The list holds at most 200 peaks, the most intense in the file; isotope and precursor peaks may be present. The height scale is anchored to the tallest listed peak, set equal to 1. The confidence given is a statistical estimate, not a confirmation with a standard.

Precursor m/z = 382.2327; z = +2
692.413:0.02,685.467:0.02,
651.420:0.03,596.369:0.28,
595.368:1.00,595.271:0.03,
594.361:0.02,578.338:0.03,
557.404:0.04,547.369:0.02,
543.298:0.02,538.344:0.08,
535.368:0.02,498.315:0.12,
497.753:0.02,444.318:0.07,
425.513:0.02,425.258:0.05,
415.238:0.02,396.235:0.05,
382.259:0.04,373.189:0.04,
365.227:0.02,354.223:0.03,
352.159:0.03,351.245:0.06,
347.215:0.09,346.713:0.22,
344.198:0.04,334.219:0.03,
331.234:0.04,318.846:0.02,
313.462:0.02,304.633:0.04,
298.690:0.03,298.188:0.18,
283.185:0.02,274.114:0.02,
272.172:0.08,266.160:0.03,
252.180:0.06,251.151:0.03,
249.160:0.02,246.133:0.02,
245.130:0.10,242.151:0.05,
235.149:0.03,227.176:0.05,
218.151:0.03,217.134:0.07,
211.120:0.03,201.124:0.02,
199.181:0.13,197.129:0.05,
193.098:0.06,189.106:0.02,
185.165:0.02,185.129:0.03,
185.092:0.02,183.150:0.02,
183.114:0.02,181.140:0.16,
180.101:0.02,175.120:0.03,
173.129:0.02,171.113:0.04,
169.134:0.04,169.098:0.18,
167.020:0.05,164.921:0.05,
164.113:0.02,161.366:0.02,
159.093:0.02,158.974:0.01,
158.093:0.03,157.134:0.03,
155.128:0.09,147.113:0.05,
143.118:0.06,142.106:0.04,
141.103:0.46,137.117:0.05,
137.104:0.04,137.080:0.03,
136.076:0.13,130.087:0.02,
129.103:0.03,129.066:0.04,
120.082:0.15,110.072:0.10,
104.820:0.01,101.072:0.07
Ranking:
1. APPFVAR(+6.02) (prob. 0.99)
Molecular formula: C30[13C]6H56N10O8
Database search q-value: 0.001
From protein: Polymerase delta-interacting protein 2 (POLDIP2, Q9Y2S7)
Protein positions: 208-214
Precursor neutral mass: 762.451 Da
Fragment assignments:
181.140 y1
252.180 y2
351.245 y3
498.315 y4
595.368 y5
298.188 y5++
346.713 y6++
169.098 b2
164.113 y1-NH3
235.149 y2-NH3
334.219 y3-NH3
578.338 y5-NH3
141.103 a2
143.118 internal VA-CO
171.113 internal VA
217.134 internal PF-CO
245.130 internal PF
344.198 internal PFV
415.238 internal PFVA
120.082 imm. F
142.106 a2 iso1
246.133 internal PF iso1
298.690 y5++ iso1
347.215 y6++ iso1
596.369 y5 iso1

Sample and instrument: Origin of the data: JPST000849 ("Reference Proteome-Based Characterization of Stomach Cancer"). Sample source (organism): Homo sapiens. Conditions of this sample: strain: SNU-16; material: cells; health: stomach cancer; fraction: fraction 6. Cleavage enzyme: trypsin. Recorded with HCD fragmentation (instrument: Q Exactive).